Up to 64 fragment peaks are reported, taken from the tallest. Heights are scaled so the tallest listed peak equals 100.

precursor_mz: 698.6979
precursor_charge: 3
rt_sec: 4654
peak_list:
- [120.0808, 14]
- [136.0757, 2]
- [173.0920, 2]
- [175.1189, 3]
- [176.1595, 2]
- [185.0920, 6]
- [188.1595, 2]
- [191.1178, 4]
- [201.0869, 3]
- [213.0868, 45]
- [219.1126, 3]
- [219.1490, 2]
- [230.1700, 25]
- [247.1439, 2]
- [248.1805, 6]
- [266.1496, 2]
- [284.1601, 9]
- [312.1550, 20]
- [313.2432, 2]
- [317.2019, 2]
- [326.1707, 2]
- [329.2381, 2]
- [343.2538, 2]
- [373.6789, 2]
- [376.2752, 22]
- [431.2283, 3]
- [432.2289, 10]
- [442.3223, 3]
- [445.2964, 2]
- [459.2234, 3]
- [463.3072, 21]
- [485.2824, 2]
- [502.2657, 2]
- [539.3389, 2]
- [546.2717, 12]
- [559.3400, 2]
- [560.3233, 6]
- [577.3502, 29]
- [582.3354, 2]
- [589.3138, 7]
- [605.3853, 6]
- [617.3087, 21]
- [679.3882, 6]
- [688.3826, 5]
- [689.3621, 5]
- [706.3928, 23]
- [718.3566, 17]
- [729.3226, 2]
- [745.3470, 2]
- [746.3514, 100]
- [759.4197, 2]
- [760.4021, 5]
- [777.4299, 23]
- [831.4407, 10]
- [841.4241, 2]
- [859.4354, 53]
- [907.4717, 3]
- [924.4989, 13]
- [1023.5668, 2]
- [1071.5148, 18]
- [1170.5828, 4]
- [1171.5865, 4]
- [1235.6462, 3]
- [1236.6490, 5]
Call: (tmt)-SDNAEIPDVFAENSK(tmt) (0.99)
Modifications: a TMT 6/10/11-plex tag on the N-terminus and a TMT 6/10/11-plex tag on K15
Error: +1.7 ppm
Backbone bonds with an ion: 13 of 14
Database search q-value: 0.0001
Source protein: SD10334p (unc-45, Q960B1)
Taxon: Drosophila melanogaster
Annotated peaks: 120.0808 (immonium F); 173.0920 (internal AE-CO); 185.0920 (internal PD-CO); 191.1178 (internal FA-CO); 201.0869 (internal AE); 213.0868 (internal PD); 219.1126 (internal FA); 219.1490 (internal VF-CO); 230.1700 (tag ion); 247.1439 (internal VF); 312.1550 (internal PDV); 317.2019 (b1); 326.1707 (internal IPD); 376.2752 (y1); 432.2289 (b2); 445.2964 (y2-H2O); 459.2234 (internal PDVF); 463.3072 (y2); 546.2717 (b3); 559.3400 (y3-H2O); 560.3233 (y3-NH3); 577.3502 (y3); 589.3138 (a4); 617.3087 (b4); 688.3826 (y4-H2O); 689.3621 (y4-NH3); 706.3928 (y4); 718.3566 (a5); 729.3226 (b5-NH3); 746.3514 (b5); 759.4197 (y5-H2O); 760.4021 (y5-NH3); 777.4299 (y5); 831.4407 (a6); 841.4241 (b6-H2O); 859.4354 (b6); 907.4717 (y6-NH3); 924.4989 (y6); 1023.5668 (y7); 1071.5148 (b8); 1170.5828 (b9); 1171.5865 (b9 13C); 1235.6462 (y9); 1236.6490 (y9 13C)

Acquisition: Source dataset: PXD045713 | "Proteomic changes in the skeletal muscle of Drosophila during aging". Organism: Drosophila melanogaster. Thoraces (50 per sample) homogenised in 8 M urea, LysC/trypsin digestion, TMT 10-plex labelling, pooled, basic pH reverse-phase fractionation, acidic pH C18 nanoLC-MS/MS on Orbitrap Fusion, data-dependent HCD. The sample: run type: fraction series; strain: w1118; material: thorax (skeletal muscle), male; mixed conditions: age 1 week and 8 weeks; fraction: 6. Enzyme: trypsin. MS instrument: Orbitrap Fusion | fragmentation: HCD.